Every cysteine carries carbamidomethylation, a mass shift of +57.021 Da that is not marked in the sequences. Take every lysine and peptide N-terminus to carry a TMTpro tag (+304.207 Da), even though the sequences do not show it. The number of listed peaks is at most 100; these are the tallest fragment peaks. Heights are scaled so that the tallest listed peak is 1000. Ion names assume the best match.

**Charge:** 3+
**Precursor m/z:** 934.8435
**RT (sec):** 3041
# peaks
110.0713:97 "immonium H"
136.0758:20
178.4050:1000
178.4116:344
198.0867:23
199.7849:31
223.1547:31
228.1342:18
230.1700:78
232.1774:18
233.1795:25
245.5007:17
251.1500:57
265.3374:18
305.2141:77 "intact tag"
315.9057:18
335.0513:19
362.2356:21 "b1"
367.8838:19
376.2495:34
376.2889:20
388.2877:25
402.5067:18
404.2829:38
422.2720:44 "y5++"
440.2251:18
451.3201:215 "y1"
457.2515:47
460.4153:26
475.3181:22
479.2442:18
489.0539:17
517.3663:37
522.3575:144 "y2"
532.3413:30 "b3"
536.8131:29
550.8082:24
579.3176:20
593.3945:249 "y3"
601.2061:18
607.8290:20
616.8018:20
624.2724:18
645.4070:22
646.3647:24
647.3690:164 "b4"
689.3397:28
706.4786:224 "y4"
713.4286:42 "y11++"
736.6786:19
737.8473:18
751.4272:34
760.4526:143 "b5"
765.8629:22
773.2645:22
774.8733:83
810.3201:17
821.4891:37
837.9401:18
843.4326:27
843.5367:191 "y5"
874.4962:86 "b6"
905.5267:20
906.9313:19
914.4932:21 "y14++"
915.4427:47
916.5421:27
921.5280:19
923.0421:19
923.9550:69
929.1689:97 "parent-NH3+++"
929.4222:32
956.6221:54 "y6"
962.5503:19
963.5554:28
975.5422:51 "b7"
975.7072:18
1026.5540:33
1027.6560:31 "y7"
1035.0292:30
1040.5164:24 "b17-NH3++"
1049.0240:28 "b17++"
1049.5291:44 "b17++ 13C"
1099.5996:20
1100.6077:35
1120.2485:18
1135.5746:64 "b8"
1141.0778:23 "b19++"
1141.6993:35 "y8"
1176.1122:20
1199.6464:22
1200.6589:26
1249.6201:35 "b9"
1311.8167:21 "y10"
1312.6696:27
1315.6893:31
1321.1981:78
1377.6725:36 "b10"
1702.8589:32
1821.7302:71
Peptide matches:
1. GGIDINTCNQNGLNALHLAAK (almost certain)
Elemental formula: C107[13C]14H202N32[15N]4O37S | Calculated monoisotopic mass: 2801.5103 Da | Precursor error: -0.6 ppm | Cleavages seen: 18 of 20 | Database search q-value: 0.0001 | Source protein: Ankyrin-2 (ANK2, Q01484) | Species: Homo sapiens | Observed mass: 2801.509 Da | Residues the ladder does not order: G2-I3, G12-L13
Probably mixed in: AVTTLDGHGGQCVTWLQTLPQGR/3 at m/z 933.82, with 457.2515 y4, 475.3181 b2, 905.5267 b6, 962.5503 b7, 1099.5996 b8, 1199.6464 y10

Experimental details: Sample from Homo sapiens. Proteolysis: trypsin. For these measurements the instrument was Orbitrap Fusion Lumos and fragmentation was done by HCD.